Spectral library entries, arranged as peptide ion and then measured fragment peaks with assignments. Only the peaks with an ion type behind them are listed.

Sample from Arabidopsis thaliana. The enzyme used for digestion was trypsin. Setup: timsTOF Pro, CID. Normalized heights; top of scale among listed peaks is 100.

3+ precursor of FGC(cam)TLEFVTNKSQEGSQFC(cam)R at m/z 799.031
335.155/3 y2
365.131/2 b3
375.178/1 int(C(cam)TL)
482.227/2 y3
506.222/2 y8^2
579.269/8 b5
640.315/2 b11-H2O^2
680.296/3 y5-NH3
692.835/3 b12^2
708.308/5 b6
754.336/2 y6
821.389/5 b14^2
883.386/5 y7
893.422/3 b16^2
1098.485/6 y9
1441.670/19 y12
1540.737/18 y13
1687.807/30 y14
1816.857/32 y15
1929.938/19 y16
2030.987/20 y17
2191.016/10 y18
2248.041/19 y19
2395.114/100 precursor
P(correct): 99%

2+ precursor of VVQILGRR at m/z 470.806
327.207/4 b3
363.231/5 y6-NH3^2
371.219/4 y3-NH3
388.245/5 y3
484.306/6 y4-NH3
501.335/6 y4
597.399/10 y5-NH3
614.417/11 y5
725.453/13 y6-NH3
738.508/1 a7
742.480/17 y6
766.509/3 b7
824.525/5 y7-NH3
841.549/14 y7
940.618/100 precursor
P(correct): 99%

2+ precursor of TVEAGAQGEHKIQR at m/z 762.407
303.180/2 y2
401.201/5 b4
416.268/5 y3
458.232/1 b5
653.831/1 y12-NH3^2
657.326/2 b7
662.346/13 y12^2
810.467/2 y6
867.484/3 y7
995.546/7 y8
1066.589/1 y9
1123.606/4 y10
1194.641/10 y11
1204.605/1 b12-NH3
1305.685/9 y12-H2O
1306.673/1 y12-NH3
1422.762/4 y13
1523.813/100 precursor
P(correct): 90%